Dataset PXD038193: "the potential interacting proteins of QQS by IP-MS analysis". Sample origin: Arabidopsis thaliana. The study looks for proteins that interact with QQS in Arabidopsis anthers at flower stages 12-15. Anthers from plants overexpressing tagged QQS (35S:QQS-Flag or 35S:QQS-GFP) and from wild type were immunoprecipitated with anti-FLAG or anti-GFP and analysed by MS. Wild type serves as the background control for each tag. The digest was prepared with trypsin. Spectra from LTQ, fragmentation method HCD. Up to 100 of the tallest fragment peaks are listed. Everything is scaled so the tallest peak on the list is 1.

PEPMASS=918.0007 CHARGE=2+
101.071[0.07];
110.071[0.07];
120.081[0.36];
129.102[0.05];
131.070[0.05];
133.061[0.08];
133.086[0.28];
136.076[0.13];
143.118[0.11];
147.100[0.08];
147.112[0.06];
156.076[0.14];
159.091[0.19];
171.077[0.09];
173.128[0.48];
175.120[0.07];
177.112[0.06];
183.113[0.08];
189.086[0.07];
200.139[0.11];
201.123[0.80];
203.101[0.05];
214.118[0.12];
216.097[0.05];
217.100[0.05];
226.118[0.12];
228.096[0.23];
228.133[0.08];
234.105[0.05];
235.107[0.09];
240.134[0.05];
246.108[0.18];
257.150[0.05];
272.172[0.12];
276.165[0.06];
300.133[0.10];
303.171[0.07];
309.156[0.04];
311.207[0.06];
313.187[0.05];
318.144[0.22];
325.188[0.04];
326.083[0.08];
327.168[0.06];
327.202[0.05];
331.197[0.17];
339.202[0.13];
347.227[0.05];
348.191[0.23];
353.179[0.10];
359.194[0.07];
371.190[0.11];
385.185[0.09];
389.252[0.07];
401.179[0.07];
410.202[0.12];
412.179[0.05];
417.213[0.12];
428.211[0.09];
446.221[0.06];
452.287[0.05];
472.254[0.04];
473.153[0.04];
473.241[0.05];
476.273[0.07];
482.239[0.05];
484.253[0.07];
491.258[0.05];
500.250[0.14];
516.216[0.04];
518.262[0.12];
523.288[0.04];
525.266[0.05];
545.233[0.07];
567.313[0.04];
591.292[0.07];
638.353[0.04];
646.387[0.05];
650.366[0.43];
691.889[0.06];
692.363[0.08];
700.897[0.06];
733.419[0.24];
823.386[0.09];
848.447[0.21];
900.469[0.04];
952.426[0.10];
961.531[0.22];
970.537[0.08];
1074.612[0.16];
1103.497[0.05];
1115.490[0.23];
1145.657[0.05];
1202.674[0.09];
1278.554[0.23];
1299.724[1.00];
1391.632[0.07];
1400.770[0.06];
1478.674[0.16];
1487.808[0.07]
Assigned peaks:
| m/z | ion |
|---|---|
| 120.081 | F immonium |
| 171.077 | int ST-H2O |
| 173.128 | a2 |
| 175.120 | y1 |
| 183.113 | b2-H2O |
| 189.086 | int ST |
| 201.123 | b2 |
| 226.118 | int PGA |
| 228.096 | int SGT-H2O |
| 235.107 | int FS |
| 246.108 | int SGT |
| 276.165 | y2 |
| 327.168 | int TPGA |
| 339.202 | int PGAL |
| 348.191 | b3 |
| 389.252 | y3 |
| 417.213 | b4-H2O |
| 452.287 | int PGALI |
| 518.262 | b5-H2O |
| 567.313 | int PGALID |
| 646.387 | y6 |
| 650.366 | y13^2 |
| 691.889 | y14-H2O^2 |
| 700.897 | y14^2 |
| 733.419 | y7 |
| 848.447 | y8 |
| 961.531 | y9 |
| 1074.612 | y10 |
| 1145.657 | y11 |
| 1202.674 | y12 |
| 1299.724 | y13 |
| 1400.770 | y14 |
| 1487.808 | y15 |
Candidates, best first:
1) TVFSTPGALIDSGTVITR (very strong)
Mods: none | Theoretical neutral mass: 1833.9836 Da | Mass error: +1.8 ppm | Matched intensity: 52% | Cleavages seen: 14 of 17 | Precursor neutral mass: 1833.987 Da | Peptide ends: one end was not made by the enzyme